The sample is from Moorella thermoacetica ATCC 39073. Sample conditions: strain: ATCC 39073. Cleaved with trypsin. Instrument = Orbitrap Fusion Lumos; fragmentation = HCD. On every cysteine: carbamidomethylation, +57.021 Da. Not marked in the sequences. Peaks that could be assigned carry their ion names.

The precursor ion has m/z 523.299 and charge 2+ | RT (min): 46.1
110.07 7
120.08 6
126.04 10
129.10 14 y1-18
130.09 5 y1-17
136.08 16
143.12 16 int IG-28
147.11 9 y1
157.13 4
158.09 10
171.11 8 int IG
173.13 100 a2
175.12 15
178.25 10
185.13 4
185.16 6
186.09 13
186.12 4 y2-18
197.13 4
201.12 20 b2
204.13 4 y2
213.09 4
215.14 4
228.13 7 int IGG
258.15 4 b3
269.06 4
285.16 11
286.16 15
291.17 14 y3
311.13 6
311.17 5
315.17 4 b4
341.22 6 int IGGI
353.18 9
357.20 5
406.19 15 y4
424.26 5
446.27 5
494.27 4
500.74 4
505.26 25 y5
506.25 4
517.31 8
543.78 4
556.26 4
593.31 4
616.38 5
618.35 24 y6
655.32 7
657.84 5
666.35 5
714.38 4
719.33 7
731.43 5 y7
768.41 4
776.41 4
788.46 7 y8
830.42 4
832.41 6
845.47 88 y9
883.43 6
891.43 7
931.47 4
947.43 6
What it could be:
- SIGGIIVDSGK (prob. 99%)
Molecular formula: C45H80N12O16
Calculated mass: 1044.5815 Da
Matched intensity: 57%
Bond coverage: 9 of 10
Neutral mass: 1044.583 Da
Order not shown by the fragments: S1-I2